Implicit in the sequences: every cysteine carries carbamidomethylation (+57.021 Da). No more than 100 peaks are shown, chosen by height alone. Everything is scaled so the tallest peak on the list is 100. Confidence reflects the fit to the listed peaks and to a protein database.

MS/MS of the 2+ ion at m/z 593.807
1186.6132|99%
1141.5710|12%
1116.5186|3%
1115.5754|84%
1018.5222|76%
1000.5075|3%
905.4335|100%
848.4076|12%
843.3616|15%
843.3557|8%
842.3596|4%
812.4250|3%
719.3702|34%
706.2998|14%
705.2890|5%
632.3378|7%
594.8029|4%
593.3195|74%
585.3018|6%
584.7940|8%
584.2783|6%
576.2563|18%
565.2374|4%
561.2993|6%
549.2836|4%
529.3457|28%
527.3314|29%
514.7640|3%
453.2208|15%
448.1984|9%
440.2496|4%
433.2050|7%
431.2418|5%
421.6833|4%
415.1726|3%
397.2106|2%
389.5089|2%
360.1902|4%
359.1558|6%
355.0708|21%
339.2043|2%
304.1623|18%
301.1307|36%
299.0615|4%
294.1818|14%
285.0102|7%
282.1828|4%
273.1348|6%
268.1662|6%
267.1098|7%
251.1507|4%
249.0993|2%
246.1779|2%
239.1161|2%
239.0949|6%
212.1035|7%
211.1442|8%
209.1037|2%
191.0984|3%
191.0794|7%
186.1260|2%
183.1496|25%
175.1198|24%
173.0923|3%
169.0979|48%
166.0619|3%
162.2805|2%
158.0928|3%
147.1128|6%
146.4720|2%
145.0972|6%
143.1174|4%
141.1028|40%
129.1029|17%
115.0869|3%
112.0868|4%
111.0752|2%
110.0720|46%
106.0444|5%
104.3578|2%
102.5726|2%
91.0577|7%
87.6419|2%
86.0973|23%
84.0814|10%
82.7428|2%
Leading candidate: APLGESAKEER (confidence 99%)
Modifications: none
Chemical formula: C49H83N15O19
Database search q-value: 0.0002
Protein match: Arginine repressor (argR, A0ABY3ZCD3)
Organism: Streptomyces rimosus
Stretches of unproven order: none
Fragment assignments:
- y1, 175.1198
- y2, 304.1623
- y3, 433.2050
- y4, 561.2993
- y5, 632.3378
- y6, 719.3702
- y6++, 360.1902
- y7, 848.4076
- y8, 905.4335
- y8++, 453.2208
- y9, 1018.5222
- y10, 1115.5754
- b2, 169.0979
- b3, 282.1828
- b4, 339.2043
- y1-NH3, 158.0928
- y9-H2O, 1000.5075
- y10-H2O++, 549.2836
- a2, 141.1028
- prec, 1186.6132
- int(PL-CO), 183.1496
- int(PL), 211.1442
- int(PLG), 268.1662
- int(PLGE), 397.2106
- K-NH3 immonium, 84.0814
- L/I immonium, 86.0973
- R-NH3 immonium, 112.0868

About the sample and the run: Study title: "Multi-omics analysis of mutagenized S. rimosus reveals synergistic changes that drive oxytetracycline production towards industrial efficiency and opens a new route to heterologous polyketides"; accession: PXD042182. The biological material was derived from Streptomyces rimosus subsp. rimosus. Conditions of this sample: material: cells. The peptides result from digestion with trypsin. MS instrument: Q Exactive HF. These are deconvoluted peaks, so an ion of higher charge, the precursor included, can appear at its 1+ m/z.